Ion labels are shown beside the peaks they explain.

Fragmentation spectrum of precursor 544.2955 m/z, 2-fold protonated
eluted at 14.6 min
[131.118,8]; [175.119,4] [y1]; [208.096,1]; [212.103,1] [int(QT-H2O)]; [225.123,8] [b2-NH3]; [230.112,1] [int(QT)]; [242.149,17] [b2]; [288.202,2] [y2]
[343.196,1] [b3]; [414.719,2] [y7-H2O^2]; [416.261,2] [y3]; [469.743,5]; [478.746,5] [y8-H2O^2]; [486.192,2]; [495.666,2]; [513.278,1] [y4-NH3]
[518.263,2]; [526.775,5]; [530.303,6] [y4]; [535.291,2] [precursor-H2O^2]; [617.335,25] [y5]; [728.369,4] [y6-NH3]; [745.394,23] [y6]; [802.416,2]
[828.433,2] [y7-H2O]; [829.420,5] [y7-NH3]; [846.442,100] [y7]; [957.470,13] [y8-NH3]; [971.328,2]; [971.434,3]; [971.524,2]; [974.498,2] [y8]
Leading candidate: LQTQSNQIR
Assignment confidence: 99%
PTMs: none
Formula: C44H78N16O16
Bond coverage: 8 of 8
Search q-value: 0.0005
Protein match: Uncharacterized protein (SS50377_16097, V6LIF5)
Protein positions: 204-212
Organism: Spironucleus salmonicida

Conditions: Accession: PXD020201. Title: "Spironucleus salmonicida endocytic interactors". Source species: Spironucleus salmonicida. Sample conditions: extract: native anti-HA co-immunoprecipitation eluate. Digest: trypsin. The instrument used was Orbitrap Fusion Lumos.